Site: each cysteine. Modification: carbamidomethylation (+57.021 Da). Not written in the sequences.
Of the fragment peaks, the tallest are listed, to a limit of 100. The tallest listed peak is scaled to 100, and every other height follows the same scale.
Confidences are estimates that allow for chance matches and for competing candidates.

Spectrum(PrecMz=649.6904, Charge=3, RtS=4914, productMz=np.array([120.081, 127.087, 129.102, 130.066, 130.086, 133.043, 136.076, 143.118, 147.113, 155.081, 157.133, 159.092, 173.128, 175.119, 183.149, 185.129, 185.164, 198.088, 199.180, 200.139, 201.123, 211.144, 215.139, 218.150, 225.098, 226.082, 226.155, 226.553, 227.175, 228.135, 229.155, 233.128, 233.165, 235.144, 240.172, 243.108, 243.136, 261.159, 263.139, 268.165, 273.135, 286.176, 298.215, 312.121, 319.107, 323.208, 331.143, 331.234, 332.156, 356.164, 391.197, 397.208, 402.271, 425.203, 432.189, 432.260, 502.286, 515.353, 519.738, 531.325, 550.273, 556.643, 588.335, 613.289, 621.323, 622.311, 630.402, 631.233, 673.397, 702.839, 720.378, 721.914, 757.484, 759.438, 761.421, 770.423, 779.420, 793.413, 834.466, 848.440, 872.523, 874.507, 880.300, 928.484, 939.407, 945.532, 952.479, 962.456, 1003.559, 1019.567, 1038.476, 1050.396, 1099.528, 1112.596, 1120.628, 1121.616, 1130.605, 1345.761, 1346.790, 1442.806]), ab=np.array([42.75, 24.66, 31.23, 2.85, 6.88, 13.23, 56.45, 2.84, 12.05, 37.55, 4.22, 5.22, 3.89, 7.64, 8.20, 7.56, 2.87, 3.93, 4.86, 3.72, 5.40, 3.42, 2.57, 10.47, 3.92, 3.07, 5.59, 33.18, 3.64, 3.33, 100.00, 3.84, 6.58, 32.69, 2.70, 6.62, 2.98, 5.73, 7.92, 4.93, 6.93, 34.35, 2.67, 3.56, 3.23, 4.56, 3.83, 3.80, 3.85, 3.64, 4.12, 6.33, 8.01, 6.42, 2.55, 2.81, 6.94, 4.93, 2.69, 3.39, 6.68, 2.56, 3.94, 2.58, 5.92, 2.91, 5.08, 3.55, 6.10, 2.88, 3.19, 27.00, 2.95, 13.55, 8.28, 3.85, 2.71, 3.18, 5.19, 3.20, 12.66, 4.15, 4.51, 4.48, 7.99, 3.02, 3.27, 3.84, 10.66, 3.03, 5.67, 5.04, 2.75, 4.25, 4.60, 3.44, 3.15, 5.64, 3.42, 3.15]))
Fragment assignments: 147.113 = y1 | 218.150 = y2 | 331.234 = y3 | 402.271 = y4 | 515.353 = y5 | 757.484 = y7 | 872.523 = y8 | 1019.567 = y9 | 1120.628 = y10 | 1345.761 = y12 | 673.397 = y12²⁺ | 1442.806 = y13 | 721.914 = y13²⁺ | 263.139 = b2 | 391.197 = b3 | 928.484 = b8 | 129.102 = y1-H2O | 130.086 = y1-NH3 | 200.139 = y2-H2O | 201.123 = y2-NH3 | 770.423 = y14-NH3²⁺ | 834.466 = y15-NH3²⁺ | 235.144 = a2 | 298.215 = int. LIA | 323.208 = int. PPK | 120.081 = F immonium | 136.076 = Y immonium
Suggested sequence: YVQNPPKTFDELIALAK
Chance of being right: 99%
Modifications: none; Formula: C91H143N21O26; Matched intensity: 37%; Cleavages seen: 13 of 16; Protein: Maltose-binding periplasmic protein (Ferpe_0984, H9UC51); Residues: 137-153; Protein's organism: Fervidobacterium pennivorans; Measured neutral mass: 1946.049 Da; Peptide ends: one end was not made by the enzyme; Residues whose order the peaks leave open: Y1-V2, P6-K7, E11-L12

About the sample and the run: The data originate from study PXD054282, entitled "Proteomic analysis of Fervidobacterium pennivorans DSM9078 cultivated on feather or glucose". The biological source of the sample is Fervidobacterium pennivorans DSM 9078. Sample details: strain: DSM 9078; genome: CP003260. Proteolytic enzyme: trypsin. Data acquired on Orbitrap Exploris 480.